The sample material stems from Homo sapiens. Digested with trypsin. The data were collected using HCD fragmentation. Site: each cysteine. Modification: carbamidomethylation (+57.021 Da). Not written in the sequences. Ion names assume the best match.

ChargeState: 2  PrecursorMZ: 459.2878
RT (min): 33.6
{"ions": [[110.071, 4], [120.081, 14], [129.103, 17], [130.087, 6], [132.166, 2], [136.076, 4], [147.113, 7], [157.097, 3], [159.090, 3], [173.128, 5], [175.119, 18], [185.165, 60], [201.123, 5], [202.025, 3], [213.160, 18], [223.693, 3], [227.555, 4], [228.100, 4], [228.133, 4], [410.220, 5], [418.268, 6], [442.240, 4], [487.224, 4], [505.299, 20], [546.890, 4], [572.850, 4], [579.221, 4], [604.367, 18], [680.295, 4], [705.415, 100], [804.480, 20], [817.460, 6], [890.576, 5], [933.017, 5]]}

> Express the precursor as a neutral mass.
916.561 Da, from (m/z − 1.00728) × 2.

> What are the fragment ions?
* 147.11 = y1 +K
* 418.27 = y4 +TGI
* 505.30 = y5 +S
* 604.37 = y6 +V
* 705.42 = y7 +T
* 804.48 = y8 +V
* 213.16 = b2 +IV
* 129.10 = y1-H2O
* 130.09 = y1-NH3
* 201.12 = y4-NH3 2+
* 185.17 = a2

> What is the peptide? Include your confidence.
IVTVSTGIK
Confidence in the match: 99%

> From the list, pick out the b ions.
b2.

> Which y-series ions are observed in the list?
y1, y4, y5, y6, y7 and y8.

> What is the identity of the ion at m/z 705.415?
What appears at m/z 705.415 is y7, namely the last 7 residues (TVSTGIK), charge 1+.

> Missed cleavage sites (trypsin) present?
None.